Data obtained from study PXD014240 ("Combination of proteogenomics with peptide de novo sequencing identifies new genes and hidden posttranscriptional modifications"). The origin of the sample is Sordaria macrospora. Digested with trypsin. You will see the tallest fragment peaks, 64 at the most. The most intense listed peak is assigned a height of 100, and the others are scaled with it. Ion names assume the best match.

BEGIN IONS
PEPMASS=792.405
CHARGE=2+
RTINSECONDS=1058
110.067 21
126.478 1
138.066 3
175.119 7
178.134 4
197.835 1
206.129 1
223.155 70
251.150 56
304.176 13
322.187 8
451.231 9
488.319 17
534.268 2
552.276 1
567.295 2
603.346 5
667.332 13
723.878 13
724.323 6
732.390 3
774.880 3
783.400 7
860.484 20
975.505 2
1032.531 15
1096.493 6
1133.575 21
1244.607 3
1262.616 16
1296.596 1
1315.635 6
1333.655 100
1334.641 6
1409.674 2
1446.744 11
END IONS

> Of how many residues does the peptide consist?
Length: 14 residues.

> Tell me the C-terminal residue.
Arginine (R).

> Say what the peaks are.
y1 (175.119), y4 (488.319), y5 (603.346), y6 (732.390), y7 (860.484), y8 (975.505), y9 (1032.531), y10 (1133.575), y10²⁺ (567.295), y11 (1262.616), y12 (1333.655), y12²⁺ (667.332), y13 (1446.744), y13²⁺ (723.878), b2 (251.150), b3 (322.187), b4 (451.231), b5 (552.276), b7 (724.323), b10 (1096.493), b12 (1296.596), b13 (1409.674), y11-H2O (1244.607), y12-H2O (1315.635), b3-H2O (304.176), b5-H2O (534.268), a2 (223.155), precursor-H2O²⁺ (783.400)

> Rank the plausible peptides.
HIAETGDKEDSLLR
Confidence: 0.99

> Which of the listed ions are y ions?
y1, y4, y5, y6, y7, y8, y9, y10, y11, y12 and y13.

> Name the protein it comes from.
Alkaline phosphatase (SMACR_01952, A0A8S8ZLL2), residues 436 to 449.

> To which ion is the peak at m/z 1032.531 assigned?
mz=1032.531; ion=y9; description=the last 9 residues (GDKEDSLLR), charge 1+